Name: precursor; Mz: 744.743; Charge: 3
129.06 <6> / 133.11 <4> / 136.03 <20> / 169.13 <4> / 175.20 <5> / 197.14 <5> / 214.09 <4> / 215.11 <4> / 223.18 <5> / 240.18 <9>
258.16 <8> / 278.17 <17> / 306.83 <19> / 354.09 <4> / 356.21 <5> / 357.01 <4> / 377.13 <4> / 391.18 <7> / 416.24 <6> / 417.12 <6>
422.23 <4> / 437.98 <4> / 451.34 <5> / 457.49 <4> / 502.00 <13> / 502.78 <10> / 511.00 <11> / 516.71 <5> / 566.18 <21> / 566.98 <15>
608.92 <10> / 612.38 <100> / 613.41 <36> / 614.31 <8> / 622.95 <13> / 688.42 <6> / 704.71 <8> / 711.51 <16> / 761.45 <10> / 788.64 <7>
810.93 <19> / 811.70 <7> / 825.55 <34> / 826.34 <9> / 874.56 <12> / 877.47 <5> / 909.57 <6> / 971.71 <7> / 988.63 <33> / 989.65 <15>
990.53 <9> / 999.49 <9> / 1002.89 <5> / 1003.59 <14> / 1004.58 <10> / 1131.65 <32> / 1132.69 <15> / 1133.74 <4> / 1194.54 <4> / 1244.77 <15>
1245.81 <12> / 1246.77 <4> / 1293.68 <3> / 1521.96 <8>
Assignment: VDLRNYLEQIYNVPVAAVR - 99%
Monoisotopic mass: 2231.2063 Da
Backbone bonds with an ion: 10 of 18
Source protein: Large ribosomal subunit protein uL23m (Mrpl23, O35972)
Protein positions: 51-69
Interpreted peaks: 175.20 is y1; 416.24 is y4; 258.16 is y5^2; 612.38 is y6; 306.83 is y6^2; 711.51 is y7; 356.21 is y7^2; 825.55 is y8; 988.63 is y9; 874.56 is b7; 437.98 is b7^2; 1003.59 is b8; 1131.65 is b9; 566.18 is b9^2; 1244.77 is b10; 622.95 is b10^2; 704.71 is b11^2; 1521.96 is b12; 810.93 is b13^2; 197.14 is b2-18; 761.45 is b6 or b12^2; 136.03 is Y immonium; 613.41 is y6 13C; 989.65 is y9 13C; 1004.58 is b8 13C; 1132.69 is b9 13C; 1245.81 is b10 13C

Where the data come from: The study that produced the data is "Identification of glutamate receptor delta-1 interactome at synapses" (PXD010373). Source organism: Mus musculus. Recorded for this sample: strain: Swiss; material: brain synaptic membrane fraction; time: postnatal day 15; extract: immunoprecipitation, on-bead tryptic digest. Digestion: trypsin. The measurements used Orbitrap Fusion Lumos as the mass spectrometer and HCD for fragmentation. Expect fragment mass errors of up to 0.5 m/z.